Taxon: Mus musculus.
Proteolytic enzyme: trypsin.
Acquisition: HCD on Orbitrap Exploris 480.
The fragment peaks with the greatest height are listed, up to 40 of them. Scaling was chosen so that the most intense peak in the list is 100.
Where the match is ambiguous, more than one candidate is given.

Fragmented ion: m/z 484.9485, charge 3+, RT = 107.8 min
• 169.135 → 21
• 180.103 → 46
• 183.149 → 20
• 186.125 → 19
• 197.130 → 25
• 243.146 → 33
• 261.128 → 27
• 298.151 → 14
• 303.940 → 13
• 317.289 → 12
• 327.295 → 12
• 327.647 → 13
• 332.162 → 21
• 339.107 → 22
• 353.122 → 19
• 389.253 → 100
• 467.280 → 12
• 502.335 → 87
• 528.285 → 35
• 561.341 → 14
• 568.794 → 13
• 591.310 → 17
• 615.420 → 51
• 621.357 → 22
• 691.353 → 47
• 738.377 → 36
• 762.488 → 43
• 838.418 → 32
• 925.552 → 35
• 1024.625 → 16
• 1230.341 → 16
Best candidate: IM(ox)APVYFILGGKK
Est. probability: 0.99
Calculated monoisotopic mass: 1451.8210 Da | Precursor error: +1.8 ppm | Bond coverage: 8 of 12 | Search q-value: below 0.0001 | Organism: Mus musculus
Peak identities:
| m/z | ion |
|---|---|
| 389.253 | y4 |
| 502.335 | y5 |
| 615.420 | y6 |
| 762.488 | y7 |
| 925.552 | y8 |
| 1024.625 | y9 |
| 561.341 | y10²⁺ |
| 261.128 | b2 |
| 332.162 | b3 |
| 528.285 | b5 |
| 691.353 | b6 |
| 838.418 | b7 |
| 197.130 | b2-CH4SO |
| 186.125 | internal GK |
| 243.146 | internal GGK |